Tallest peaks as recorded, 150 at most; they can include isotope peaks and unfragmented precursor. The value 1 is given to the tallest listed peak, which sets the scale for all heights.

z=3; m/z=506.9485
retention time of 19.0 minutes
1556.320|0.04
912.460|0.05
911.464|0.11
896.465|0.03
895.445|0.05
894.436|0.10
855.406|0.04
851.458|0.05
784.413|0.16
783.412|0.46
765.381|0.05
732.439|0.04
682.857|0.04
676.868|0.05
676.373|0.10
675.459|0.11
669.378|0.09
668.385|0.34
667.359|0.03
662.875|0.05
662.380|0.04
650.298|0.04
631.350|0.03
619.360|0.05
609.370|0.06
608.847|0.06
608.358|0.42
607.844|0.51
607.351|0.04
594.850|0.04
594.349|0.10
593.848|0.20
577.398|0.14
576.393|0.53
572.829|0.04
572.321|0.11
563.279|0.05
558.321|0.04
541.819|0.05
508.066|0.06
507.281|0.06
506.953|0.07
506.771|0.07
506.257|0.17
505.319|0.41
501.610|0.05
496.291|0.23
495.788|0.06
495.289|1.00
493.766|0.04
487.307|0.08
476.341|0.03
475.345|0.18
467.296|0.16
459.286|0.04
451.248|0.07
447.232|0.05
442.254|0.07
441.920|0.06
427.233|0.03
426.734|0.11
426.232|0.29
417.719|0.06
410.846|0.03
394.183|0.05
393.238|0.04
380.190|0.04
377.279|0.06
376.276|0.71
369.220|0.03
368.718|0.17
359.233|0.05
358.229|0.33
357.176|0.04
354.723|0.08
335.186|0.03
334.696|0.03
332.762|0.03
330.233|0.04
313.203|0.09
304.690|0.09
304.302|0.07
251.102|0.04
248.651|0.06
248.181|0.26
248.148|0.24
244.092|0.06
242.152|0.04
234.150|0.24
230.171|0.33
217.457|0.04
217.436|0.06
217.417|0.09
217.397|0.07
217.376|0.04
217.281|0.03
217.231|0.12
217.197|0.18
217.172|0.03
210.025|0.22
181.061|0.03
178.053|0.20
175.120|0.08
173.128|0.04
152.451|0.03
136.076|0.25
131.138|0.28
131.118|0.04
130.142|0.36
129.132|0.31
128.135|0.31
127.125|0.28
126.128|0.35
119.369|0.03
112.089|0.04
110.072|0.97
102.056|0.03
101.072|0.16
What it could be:
- (tmt)-QHLQDYEK(tmt) | very high
Mods: a TMT 6/10/11-plex tag on the N-terminus and a TMT 6/10/11-plex tag on K8
Molecular formula: C62[13C]8H109N15[15N]2O20
Error: -0.5 ppm
From protein: Protein phosphatase 1L (Ppm1l, A6J5N2)
Protein's organism: Rattus norvegicus
Residues whose order the peaks leave open: none
Marked peaks: y1 376.276, y2 505.319, y3 668.385, y3(2+) 334.696, y4 783.412, y5 911.464, b1 358.229, b2 495.289, b2(2+) 248.148, b3(2+) 304.690, b4(2+) 368.718, b5 851.458, b5(2+) 426.232, y2-H2O 487.307, y5-NH3 894.436, y5-H2O(2+) 447.232, b5-NH3(2+) 417.719, b7-H2O(2+) 563.279, a1 330.233, a2 467.296, precursor(3+) 506.953, int LQ 242.152, int QD 244.092, int LQD 357.176, imm. Q 101.072, imm. E 102.056, imm. H 110.072, imm. Y 136.076, whole tag 230.171, reporter 126.128, reporter 127.125, reporter 128.135, reporter 129.132, reporter 130.142, reporter 131.138, b2(2+) isotope 248.651, b1 isotope 359.233, b4(2+) isotope 369.220, y1 isotope 377.279, b5(2+) isotope 426.734, b5(2+) 2nd isotope 427.233, b2 isotope 496.291, y4 isotope 784.413, y5-NH3 isotope 895.445, y5 isotope 912.460

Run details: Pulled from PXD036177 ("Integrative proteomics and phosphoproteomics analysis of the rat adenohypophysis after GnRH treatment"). The sample was taken from Rattus norvegicus. Adenohypophysis lysed in 8 M urea, reduced, alkylated, trypsin digested, TMT labelled, high-pH reverse-phase fractionated, IMAC phosphopeptide enrichment; EASY-nLC 1200 nanoLC coupled to Q Exactive HF-X, DDA, MaxQuant. The sample: material: adenohypophysis; multiplexed conditions: negative control and GnRH (gonadorelin) treated. The protease used was trypsin. Fragmentation mode: HCD.